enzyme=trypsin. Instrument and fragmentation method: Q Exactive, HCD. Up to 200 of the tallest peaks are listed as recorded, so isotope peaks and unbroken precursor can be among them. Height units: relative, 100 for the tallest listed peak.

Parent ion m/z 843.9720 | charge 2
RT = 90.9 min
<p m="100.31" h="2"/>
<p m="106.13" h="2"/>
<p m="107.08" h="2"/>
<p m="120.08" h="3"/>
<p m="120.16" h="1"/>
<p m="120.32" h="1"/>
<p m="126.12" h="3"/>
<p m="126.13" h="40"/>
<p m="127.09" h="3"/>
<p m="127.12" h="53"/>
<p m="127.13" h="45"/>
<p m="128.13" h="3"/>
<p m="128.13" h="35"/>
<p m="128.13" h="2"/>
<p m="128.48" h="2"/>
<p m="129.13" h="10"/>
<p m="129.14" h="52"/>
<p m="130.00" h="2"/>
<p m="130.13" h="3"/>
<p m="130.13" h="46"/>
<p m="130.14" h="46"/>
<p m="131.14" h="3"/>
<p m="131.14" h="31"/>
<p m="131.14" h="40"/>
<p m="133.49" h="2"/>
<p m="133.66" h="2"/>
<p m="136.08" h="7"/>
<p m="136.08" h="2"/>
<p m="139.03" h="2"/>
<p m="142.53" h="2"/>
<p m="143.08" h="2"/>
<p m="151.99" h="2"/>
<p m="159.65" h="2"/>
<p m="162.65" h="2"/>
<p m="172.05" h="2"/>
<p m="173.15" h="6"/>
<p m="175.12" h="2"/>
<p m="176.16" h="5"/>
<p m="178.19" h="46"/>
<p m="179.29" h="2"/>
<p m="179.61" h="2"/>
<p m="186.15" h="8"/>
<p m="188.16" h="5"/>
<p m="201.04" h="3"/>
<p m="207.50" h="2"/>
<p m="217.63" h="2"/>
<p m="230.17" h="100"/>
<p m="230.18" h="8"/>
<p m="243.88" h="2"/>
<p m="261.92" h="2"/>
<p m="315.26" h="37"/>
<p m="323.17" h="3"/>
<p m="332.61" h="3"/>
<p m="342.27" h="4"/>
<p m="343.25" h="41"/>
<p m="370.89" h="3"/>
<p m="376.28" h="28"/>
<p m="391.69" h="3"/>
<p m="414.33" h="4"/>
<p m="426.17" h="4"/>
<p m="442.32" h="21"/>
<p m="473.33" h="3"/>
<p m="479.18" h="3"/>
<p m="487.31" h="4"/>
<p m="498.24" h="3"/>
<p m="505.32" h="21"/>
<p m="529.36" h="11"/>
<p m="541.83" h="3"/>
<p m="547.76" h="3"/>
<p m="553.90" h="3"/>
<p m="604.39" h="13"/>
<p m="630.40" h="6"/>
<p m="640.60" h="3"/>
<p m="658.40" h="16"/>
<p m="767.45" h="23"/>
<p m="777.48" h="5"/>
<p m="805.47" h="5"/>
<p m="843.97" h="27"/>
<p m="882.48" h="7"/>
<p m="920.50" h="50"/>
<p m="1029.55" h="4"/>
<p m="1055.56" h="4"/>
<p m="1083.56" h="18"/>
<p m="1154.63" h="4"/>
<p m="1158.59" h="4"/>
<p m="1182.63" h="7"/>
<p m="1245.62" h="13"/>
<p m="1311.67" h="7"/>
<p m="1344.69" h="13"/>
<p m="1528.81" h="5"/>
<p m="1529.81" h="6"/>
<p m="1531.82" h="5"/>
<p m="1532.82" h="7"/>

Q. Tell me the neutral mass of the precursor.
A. It is 1685.929 Da, since (m/z − 1.00728) × 2 gives that value.

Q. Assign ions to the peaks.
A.
ion	m/z
imm. F	120.08
tag reporter	126.12
tag reporter	126.13
tag reporter	127.12
tag reporter	127.13
tag reporter	128.13
tag reporter	128.13
tag reporter	128.13
tag reporter	129.13
tag reporter	129.14
tag reporter	130.13
tag reporter	130.13
tag reporter	130.14
tag reporter	131.14
tag reporter	131.14
tag reporter	131.14
imm. Y	136.08
intact tag	230.17
a1	315.26
b1	343.25
y1	376.28
a2	414.33
internal FDY	426.17
b2	442.32
internal SEFD	479.18
y2-H2O	487.31
y2	505.32
b3	529.36
y3	604.39
a4	630.40
b4	658.40
y4	767.45
a5	777.48
b5	805.47
parent^2	843.97
y5	882.48
b6	920.50
y6	1029.55
a7	1055.56
b7	1083.56
a8	1154.63
y7	1158.59
b8	1182.63
y8	1245.62
b9	1311.67
y9	1344.69

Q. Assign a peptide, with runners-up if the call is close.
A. (+229.16)-IVSEFDYVEK(+229.16) (high)

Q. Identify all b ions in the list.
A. b1, b2, b3, b4, b5, b6, b7, b8 and b9.